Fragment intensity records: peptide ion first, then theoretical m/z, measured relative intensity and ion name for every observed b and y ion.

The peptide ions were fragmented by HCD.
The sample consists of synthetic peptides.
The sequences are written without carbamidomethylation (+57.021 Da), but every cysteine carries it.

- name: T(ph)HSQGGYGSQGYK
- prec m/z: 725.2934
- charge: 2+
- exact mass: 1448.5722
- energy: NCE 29
mz;abundance;Ion
147.113;330;y1
310.176;200;y2
319.080;190;b2
367.198;350;y3
495.256;80;y4
582.288;100;y5
634.786;360;y12^2
639.310;300;y6
802.373;110;y7
859.394;210;y8
916.416;600;y9
1044.474;570;y10
1131.506;1000;y11

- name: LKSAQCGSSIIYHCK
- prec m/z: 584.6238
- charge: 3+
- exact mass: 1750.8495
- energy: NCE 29
mz;abundance;Ion
147.113;460;y1
242.186;210;b2
304.136;100;y4^2
307.143;340;y2
360.679;140;y5^2
416.703;50;b8^2
417.221;110;y6^2
444.202;390;y3
460.737;50;y7^2
504.253;50;y8^2
607.266;790;y4
612.779;130;y10^2
676.808;90;y11^2
688.345;40;b6
712.326;140;y12^2
720.350;760;y5
723.364;60;b13^2
745.366;110;b7
755.842;1000;y13^2
803.379;50;b14^2
819.890;210;y14^2
832.398;120;b8
833.434;170;y6
919.430;290;b9
920.466;310;y7
1007.498;80;y8
1032.514;190;b10
1064.519;150;y9
1224.550;90;y10

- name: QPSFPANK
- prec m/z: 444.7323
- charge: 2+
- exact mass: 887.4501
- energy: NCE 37
mz;abundance;Ion
147.113;210;y1
215.126;40;y4^2
226.119;280;b2
261.156;530;y2
332.193;210;y3
429.246;1000;y4
576.314;60;y5
663.346;100;y6
742.352;40;b7

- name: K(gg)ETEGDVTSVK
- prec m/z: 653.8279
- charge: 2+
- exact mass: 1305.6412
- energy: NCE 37
mz;abundance;Ion
147.113;620;y1
246.181;320;y2
333.213;580;y3
372.188;330;b2
387.667;30;b6^2
434.261;720;y4
473.235;180;b3
487.725;20;b8^2
533.329;420;y5
602.278;70;b4
648.356;80;y6
659.299;30;b5
705.378;460;y7
774.326;210;b6
834.420;270;y8
873.395;90;b7
935.468;1000;y9
974.443;20;b8
1061.475;30;b9
1064.511;350;y10

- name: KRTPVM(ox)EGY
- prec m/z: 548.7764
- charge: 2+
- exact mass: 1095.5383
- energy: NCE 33
mz;abundance;Ion
182.081;1000;y1
239.103;646;y2
285.203;151;b2
291.690;61;b5^2
365.207;172;b6^2
368.145;81;y3
386.251;131;b3
429.729;434;b7^2
458.239;535;b8^2
483.304;51;b4
515.181;141;y4
582.372;838;b5
711.302;61;y6
729.408;657;b6
812.349;71;y7
858.450;232;b7
915.472;273;b8
968.451;91;y8

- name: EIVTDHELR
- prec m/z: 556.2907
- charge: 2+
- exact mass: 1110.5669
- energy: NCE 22
mz;abundance;Ion
175.119;70;y1
243.134;570;b2
277.656;30;y4^2
288.203;240;y2
335.169;20;y5^2
342.202;170;b3
385.693;180;y6^2
417.246;70;y3
435.227;1000;y7^2
443.250;40;b4
491.769;170;y8^2
554.305;230;y4
558.277;50;b5
669.331;210;y5
695.336;30;b6
770.379;640;y6
824.378;130;b7
869.448;550;y7
937.463;40;b8

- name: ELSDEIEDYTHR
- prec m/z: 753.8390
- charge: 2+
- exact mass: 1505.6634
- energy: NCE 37
mz;abundance;Ion
175.119;570;y1
243.134;280;b2
312.178;130;y2
330.166;30;b3
413.226;220;y3
445.193;110;b4
467.225;20;y7^2
574.235;70;b5
576.289;940;y4
632.776;10;y10^2
691.316;550;y5
820.358;1000;y6
933.442;540;y7
1062.485;290;y8
1177.512;210;y9
1264.544;490;y10

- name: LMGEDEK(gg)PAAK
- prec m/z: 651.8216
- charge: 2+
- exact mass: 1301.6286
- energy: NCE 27
mz;abundance;Ion
147.113;80;y1
218.150;60;y2
245.132;220;b2
289.187;20;y3
302.153;60;b3
386.240;370;y4
431.196;40;b4
436.727;30;y7^2
501.249;30;y8^2
529.759;290;y9^2
546.223;30;b5
595.280;410;y10^2
628.378;120;y5
757.420;130;y6
872.447;260;y7
917.403;110;b7
1001.490;100;y8
1058.511;1000;y9
1085.493;30;b9
1156.530;50;b10
1189.552;90;y10

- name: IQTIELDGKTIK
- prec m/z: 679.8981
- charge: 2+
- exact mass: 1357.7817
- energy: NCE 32
mz;abundance;Ion
147.113;170;y1
242.150;740;b2
260.197;50;y2
343.198;310;b3
361.245;100;y3
452.261;30;y8^2
456.282;10;b4
489.340;30;y4
508.803;20;y9^2
546.361;340;y5
559.327;90;y10^2
585.324;30;b5
623.356;80;y11^2
661.388;210;y6
774.472;310;y7
903.515;550;y8
1016.599;340;y9
1117.646;1000;y10
1245.705;30;y11

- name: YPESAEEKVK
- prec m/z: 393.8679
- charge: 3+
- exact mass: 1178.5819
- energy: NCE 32
mz;abundance;Ion
147.113;1000;y1
187.642;70;y3^2
246.181;720;y2
252.163;60;y4^2
261.123;140;b2
352.203;120;y6^2
374.276;430;y3
390.166;70;b3
395.719;180;y7^2
460.240;80;y8^2
477.198;100;b4
503.319;570;y4
508.767;500;y9^2
632.361;350;y5
703.398;330;y6
790.430;1000;y7
919.473;470;y8

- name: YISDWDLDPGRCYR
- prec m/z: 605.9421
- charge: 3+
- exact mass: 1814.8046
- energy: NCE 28
mz;abundance;Ion
277.155;120;b2
364.187;10;b3
404.698;940;y6^2
518.753;80;y8^2
576.267;40;y9^2
669.306;170;y10^2
726.820;70;y11^2
770.336;1000;y12^2
808.388;60;y6
826.878;70;y13^2